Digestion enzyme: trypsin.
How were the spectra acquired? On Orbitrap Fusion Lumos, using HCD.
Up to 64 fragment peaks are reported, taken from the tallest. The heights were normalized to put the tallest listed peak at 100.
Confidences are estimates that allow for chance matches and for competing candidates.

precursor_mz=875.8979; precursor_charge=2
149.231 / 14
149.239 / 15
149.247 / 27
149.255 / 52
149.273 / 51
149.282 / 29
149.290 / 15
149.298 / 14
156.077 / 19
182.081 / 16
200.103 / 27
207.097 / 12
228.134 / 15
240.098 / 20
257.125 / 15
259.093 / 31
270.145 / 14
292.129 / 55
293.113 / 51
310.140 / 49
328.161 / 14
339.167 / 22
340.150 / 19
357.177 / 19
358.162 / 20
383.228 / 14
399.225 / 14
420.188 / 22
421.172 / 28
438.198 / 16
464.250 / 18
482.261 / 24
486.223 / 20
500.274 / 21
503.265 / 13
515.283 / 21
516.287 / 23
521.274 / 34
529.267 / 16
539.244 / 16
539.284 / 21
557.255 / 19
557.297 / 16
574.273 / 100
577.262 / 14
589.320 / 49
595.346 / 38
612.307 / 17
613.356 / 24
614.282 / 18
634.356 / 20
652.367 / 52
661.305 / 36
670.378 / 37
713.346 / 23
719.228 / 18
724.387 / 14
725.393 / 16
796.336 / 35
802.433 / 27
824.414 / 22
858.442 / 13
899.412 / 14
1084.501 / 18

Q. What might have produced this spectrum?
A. EEVQAGVDAANSAAQQY
Probability: 99%
Could also be: -

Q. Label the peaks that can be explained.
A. 182.081 = y1 | 228.134 = internal-AGV | 257.125 = internal-QAG | 259.093 = b2 | 292.129 = y2-H2O | 293.113 = y2-NH3 | 310.140 = y2 | 328.161 = internal-AQQ | 339.167 = internal-EVQ-H2O | 340.150 = b3-H2O | 357.177 = internal-EVQ | 358.162 = b3 | 420.188 = y3-H2O | 421.172 = y3-NH3 | 438.198 = y3 | 486.223 = b4 | 539.244 = b5-H2O | 557.255 = b5 | 614.282 = b6 | 713.346 = b7 | 899.412 = b9 | 1084.501 = b11

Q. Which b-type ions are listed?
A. b2, b3, b4, b5, b6, b7, b9 and b11.

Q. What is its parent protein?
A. Ras GTPase-activating-like protein IQGAP1 (Iqgap1, Q9JKF1), residues 369 to 385; it is shared, with other genes numbering 1.

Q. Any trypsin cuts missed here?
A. There are none.

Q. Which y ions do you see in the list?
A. y1, y2 and y3.